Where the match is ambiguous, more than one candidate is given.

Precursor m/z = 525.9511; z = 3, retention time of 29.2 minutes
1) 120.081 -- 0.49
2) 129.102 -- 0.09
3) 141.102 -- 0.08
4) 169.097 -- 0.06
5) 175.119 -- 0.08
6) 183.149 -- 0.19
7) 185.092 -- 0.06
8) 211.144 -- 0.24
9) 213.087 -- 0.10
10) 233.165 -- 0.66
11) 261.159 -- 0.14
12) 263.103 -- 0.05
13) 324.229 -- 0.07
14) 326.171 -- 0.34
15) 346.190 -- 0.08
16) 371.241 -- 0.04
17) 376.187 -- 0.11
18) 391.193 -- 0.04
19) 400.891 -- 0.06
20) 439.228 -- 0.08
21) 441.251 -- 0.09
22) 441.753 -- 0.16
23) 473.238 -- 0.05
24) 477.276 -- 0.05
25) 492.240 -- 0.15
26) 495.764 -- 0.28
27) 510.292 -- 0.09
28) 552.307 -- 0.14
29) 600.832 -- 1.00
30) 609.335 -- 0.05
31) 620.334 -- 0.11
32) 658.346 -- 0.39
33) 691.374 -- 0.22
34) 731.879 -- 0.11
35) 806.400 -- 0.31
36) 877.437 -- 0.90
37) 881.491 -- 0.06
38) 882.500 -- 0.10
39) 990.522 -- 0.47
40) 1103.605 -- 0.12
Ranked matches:
1. LFDPLIADAKTSER	99%
Molecular formula: C70H114N18O23 | Monoisotopic mass: 1574.8304 Da | Precursor mass error: +0.7 ppm | Bond coverage: 12 of 13 | Species: Akkermansia muciniphila | Residues whose order the peaks leave open: S12-E13
Ions assigned: 120.081 immonium F, 175.119 y1, 183.149 internal-PL-CO, 185.092 internal-DP-CO, 211.144 internal-PL, 213.087 internal-DP, 233.165 a2, 261.159 b2, 263.103 internal-FD, 324.229 internal-PLI, 326.171 internal-DPL, 346.190 y6²⁺, 376.187 b3, 391.193 y3, 400.891 y11³⁺, 473.238 b4, 492.240 y4, 495.764 y9²⁺, 510.292 internal-PLIAD, 552.307 y10²⁺, 600.832 y11²⁺, 620.334 y5, 658.346 y12²⁺, 691.374 y6, 731.879 y13²⁺, 806.400 y7, 877.437 y8, 990.522 y9, 1103.605 y10

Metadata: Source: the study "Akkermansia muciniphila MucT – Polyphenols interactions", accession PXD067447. Sample: Akkermansia muciniphila ATCC BAA-835. Conditions of this sample: strain: MucT (ATCC BAA-835); material: cells; medium: basal medium; treatment: vehicle control; time: 21 h. Proteins were proteolysed with trypsin. Instrument and fragmentation method: Orbitrap Exploris 480, HCD.